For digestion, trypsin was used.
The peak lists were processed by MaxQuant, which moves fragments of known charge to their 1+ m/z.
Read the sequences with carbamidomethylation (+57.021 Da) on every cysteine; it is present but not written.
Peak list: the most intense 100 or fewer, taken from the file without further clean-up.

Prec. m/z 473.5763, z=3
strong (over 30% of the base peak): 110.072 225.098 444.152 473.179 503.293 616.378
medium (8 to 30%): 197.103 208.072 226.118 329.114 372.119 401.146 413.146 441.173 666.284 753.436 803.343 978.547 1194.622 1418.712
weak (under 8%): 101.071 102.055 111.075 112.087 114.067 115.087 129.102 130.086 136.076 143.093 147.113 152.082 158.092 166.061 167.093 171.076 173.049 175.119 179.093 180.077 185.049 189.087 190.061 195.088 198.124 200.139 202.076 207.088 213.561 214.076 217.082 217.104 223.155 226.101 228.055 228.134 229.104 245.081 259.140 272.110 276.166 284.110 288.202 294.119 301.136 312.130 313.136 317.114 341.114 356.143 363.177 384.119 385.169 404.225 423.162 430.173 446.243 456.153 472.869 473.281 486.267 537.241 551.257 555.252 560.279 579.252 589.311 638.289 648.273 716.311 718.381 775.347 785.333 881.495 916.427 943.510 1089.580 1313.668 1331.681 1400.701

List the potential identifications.
SHSEPQHIVQTR, high, 99%

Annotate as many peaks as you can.
imm. Q	101.071
imm. E	102.055
imm. H	110.072
imm. H 13C	111.075
imm. R-NH3	112.087
y(1)-NH3	158.092
y(1)	175.119
int SE-CO	189.087
a(2)	197.103
int PQ-CO	198.124
int VQ-CO	200.139
b(2)-H2O	207.088
int SE	217.082
b(2)	225.098
b(2) 13C	226.101
int PQ	226.118
int VQ	228.134
y(2)-NH3	259.140
y(2)	276.166
b(3)-H2O	294.119
b(3)	312.130
int PQH	363.177
y(3)	404.225
b(4)-H2O	423.162
b(4)	441.173
y(4)-NH3	486.267
y(4)	503.293
y(5)	616.378
a(6)	638.289
b(6)-H2O	648.273
b(6)	666.284
y(6)	753.436
a(7)	775.347
b(7)-H2O	785.333
b(7)	803.343
y(7)	881.495
b(8)	916.427
y(8)	978.547
y(9)-H2O	1089.580
y(10)	1194.622
y(11)-H2O	1313.668
y(11)	1331.681
parent	1418.712

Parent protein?
WRKY transcription factor 1-like isoform X1 (LOC104232861, A0A1U7X0T4, Nicotiana sylvestris), residues 405 to 416 (other genes whose proteins hold it: 2).

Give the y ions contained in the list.
y1, y2, y3, y4, y5, y6, y7, y8, y10 and y11.